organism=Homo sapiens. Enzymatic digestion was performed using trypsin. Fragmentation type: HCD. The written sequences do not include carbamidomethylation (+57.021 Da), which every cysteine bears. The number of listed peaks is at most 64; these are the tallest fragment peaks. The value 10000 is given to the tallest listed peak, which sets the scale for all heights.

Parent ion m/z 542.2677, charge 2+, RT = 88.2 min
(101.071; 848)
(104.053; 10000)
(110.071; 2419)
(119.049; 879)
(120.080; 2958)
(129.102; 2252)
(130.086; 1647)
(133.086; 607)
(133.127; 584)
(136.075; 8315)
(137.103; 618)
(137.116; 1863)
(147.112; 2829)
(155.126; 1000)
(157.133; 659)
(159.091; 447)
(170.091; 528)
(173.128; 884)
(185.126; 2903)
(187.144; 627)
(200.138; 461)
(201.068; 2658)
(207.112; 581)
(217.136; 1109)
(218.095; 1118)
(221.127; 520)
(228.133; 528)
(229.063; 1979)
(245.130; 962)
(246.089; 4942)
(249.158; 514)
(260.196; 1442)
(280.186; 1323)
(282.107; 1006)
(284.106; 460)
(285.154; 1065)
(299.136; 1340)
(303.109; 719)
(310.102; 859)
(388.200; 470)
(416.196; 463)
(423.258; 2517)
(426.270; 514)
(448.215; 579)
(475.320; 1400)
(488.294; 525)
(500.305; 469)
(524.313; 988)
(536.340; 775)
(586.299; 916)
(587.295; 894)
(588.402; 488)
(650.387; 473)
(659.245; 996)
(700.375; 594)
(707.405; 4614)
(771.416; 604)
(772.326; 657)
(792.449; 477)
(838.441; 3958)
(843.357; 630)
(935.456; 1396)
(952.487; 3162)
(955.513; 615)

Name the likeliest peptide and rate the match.
MNMGNIYLK
Match confidence: high, 99%

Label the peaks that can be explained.
104.053 (Imm-M), 129.102 (y1-H2O), 130.086 (y1-NH3), 136.075 (Imm-Y), 147.112 (y1), 200.138 (int(NI-CO)), 218.095 (a2), 228.133 (int(NI)), 229.063 (b2-NH3), 246.089 (b2), 260.196 (y2), 285.154 (int(GNI)), 303.109 (int(NMG)), 416.196 (int(MGNI)), 423.258 (y3), 448.215 (int(GNIY)), 536.340 (y4), 650.387 (y5), 707.405 (y6), 838.441 (y7), 935.456 (y8-NH3), 952.487 (y8)

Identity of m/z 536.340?
The annotation at m/z 536.340 is y4, which stands for the last 4 residues (IYLK), charge 1+.

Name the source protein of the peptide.
Intraflagellar transport protein 88 homolog (IFT88, Q13099), residues 237 to 245.

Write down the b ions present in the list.
b2.